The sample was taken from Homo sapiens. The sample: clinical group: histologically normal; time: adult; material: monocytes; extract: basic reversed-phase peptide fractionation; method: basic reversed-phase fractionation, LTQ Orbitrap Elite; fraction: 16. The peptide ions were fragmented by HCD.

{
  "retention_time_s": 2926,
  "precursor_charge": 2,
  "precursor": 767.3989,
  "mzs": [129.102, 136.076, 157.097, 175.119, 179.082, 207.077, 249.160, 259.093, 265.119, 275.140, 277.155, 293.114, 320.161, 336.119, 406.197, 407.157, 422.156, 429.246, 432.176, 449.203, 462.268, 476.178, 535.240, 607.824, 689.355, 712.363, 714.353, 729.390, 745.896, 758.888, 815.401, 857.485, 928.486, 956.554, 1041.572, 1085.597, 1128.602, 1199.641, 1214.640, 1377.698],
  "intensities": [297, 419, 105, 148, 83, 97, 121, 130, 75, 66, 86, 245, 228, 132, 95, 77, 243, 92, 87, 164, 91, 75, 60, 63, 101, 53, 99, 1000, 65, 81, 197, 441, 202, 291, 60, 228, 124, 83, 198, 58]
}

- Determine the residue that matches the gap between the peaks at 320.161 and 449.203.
  A difference of 129.042 is observed; it matches glutamate (E), residue mass 129.043.

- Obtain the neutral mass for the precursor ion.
  1532.783 Da, where the mass equals 2 times (m/z − 1.00728).

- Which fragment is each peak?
  * 175.119 = y1
* 729.390 = y6
* 857.485 = y7
* 429.246 = y7^2
* 956.554 = y8
* 1085.597 = y9
* 1214.640 = y10
* 607.824 = y10^2
* 1377.698 = y11
* 689.355 = y11^2
* 157.097 = b1
* 320.161 = b2
* 449.203 = b3
* 712.363 = y6-17
* 129.102 = a1
* 758.888 = precursor-17^2
* 259.093 = internal-EE
* 265.119 = internal-YE-28
* 293.114 = internal-YE
* 422.156 = internal-YEE
* 136.076 = immonium Y

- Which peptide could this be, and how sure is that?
  (+43.01)-LYEEVKPNLTER 99%

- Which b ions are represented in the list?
  b1, b2 and b3.